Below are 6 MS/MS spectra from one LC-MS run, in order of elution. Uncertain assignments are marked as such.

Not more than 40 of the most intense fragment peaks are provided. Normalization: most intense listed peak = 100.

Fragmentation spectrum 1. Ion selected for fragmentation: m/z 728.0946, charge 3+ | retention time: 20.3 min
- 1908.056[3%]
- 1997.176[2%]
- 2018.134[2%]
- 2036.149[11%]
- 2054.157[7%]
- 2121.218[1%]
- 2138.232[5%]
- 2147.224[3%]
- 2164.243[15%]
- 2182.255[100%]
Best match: GQHTKTTGRRGRTVGVSKKK, possible, 60%
Fragment assignments:
  1908.056 b18
  1997.176 y18
  2018.134 b19-H2O
  2036.149 b19
  2182.255 prec

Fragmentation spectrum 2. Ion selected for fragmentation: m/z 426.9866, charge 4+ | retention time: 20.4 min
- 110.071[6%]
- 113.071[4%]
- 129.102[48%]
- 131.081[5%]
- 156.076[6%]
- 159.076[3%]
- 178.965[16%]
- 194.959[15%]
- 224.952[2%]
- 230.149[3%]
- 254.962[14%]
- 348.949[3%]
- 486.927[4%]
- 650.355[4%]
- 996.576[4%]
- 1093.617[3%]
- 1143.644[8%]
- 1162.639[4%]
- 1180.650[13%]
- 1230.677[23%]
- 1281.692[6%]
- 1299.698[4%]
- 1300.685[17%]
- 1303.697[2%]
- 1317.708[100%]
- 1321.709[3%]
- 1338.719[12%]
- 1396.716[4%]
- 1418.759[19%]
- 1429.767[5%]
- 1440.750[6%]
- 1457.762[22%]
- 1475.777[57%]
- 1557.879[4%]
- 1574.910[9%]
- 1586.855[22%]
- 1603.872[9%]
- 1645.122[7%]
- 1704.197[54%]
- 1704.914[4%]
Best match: TKGTSSFGKRRNKTH, confident, 99%
Fragment assignments:
  110.071 imm(H)
  131.081 internal GT-CO
  156.076 y1
  159.076 internal GT
  230.149 b2
  650.355 y11-H2O^2
  996.576 y8
  1143.644 y9
  1230.677 y10
  1299.698 y11-H2O
  1300.685 y11-NH3
  1317.708 y11
  1418.759 y12
  1457.762 y13-H2O
  1475.777 y13
  1586.855 y14-NH3
  1603.872 y14
  1704.914 prec

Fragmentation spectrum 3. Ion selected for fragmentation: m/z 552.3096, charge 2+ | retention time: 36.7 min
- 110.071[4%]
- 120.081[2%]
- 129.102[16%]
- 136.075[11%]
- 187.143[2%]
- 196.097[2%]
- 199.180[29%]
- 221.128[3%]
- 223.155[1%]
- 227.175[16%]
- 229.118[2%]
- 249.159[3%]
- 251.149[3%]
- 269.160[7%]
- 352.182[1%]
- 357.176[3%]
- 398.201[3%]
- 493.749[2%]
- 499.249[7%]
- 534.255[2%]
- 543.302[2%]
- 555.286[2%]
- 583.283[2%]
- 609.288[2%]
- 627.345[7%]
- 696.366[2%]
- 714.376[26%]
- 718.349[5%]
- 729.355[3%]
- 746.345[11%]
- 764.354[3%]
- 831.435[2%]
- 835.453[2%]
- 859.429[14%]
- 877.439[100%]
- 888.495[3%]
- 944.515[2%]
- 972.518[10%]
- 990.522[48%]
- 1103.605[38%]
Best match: ILYSKTEHL, confident, 99%
Fragment assignments:
  110.071 imm(H)
  136.075 imm(Y)
  199.180 a2
  227.175 b2
  251.149 y2-H2O
  269.160 y2
  398.201 y3
  499.249 y4
  543.302 prec-H2O^2
  627.345 y5
  696.366 y6-H2O
  714.376 y6
  835.453 b7
  859.429 y7-H2O
  877.439 y7
  944.515 a8
  972.518 b8
  990.522 y8
  1103.605 prec

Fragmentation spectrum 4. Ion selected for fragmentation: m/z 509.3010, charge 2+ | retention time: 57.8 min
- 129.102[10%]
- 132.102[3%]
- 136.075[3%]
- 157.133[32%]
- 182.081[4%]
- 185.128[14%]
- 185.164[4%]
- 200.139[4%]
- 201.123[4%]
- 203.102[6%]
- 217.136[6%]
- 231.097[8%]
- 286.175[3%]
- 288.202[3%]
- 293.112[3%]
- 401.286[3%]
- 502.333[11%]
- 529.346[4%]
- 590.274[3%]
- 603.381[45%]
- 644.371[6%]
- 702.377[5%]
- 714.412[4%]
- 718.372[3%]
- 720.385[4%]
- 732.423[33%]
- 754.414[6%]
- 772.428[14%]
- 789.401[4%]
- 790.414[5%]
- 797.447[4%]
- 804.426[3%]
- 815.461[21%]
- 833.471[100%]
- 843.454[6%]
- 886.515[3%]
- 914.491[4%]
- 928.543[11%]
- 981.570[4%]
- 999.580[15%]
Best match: ALTETTLRL, confident, 99%
Fragment assignments:
  132.102 y1
  157.133 a2
  185.128 b2
  203.102 internal TT
  231.097 internal TE
  286.175 b3
  288.202 y2
  401.286 y3
  502.333 y4
  603.381 y5
  714.412 y6-H2O
  732.423 y6
  815.461 y7-H2O
  833.471 y7
  928.543 y8-H2O

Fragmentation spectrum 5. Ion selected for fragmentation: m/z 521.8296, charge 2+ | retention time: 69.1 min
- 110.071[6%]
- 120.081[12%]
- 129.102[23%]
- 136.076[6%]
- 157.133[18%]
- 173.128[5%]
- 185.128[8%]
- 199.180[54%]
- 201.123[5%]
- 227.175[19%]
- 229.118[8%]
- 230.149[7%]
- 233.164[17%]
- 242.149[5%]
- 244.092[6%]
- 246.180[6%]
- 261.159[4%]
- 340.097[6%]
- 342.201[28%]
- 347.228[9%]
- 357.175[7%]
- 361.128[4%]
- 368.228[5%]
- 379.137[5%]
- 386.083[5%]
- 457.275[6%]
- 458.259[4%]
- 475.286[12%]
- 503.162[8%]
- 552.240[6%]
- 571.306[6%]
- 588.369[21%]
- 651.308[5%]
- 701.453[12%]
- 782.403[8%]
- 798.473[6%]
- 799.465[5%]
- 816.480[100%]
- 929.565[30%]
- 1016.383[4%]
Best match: LLDLIQTKV, confident, 99%
Fragment assignments:
  199.180 a2
  201.123 internal LD-CO
  227.175 b2
  229.118 internal LD
  230.149 internal TK
  242.149 internal IQ
  246.180 y2
  342.201 b3
  347.228 y3
  457.275 y4-H2O
  458.259 y4-NH3
  475.286 y4
  588.369 y5
  701.453 y6
  798.473 y7-H2O
  816.480 y7
  929.565 y8

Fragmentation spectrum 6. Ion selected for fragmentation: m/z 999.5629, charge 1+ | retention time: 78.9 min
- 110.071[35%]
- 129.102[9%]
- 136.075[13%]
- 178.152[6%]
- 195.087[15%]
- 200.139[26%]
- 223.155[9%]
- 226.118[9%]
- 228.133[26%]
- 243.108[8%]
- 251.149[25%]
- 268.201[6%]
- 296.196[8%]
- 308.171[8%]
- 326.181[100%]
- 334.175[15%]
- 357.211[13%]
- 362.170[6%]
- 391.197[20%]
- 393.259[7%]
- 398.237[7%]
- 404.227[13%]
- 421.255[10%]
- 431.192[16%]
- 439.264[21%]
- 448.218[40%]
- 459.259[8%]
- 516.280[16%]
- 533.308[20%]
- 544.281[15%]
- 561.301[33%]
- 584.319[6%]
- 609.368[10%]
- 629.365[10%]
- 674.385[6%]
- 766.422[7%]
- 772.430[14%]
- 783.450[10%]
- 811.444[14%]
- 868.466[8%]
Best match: NLYGLLHGL, confident, 99%
Fragment assignments:
  110.071 imm(H)
  136.075 imm(Y)
  195.087 internal HG
  200.139 a2
  223.155 internal LH-CO
  228.133 b2
  251.149 internal LH
  308.171 y3-H2O
  326.181 y3
  334.175 internal LYG
  391.197 b3
  421.255 y4-H2O
  431.192 b4-NH3
  439.264 y4
  448.218 b4
  533.308 a5
  561.301 b5
  609.368 y6
  674.385 b6
  772.430 y7
  783.450 a7
  811.444 b7
  868.466 b8

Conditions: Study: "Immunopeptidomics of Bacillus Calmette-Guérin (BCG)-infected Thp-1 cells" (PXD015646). Protease digestion: not performed. MS/MS acquired on Orbitrap Fusion Lumos.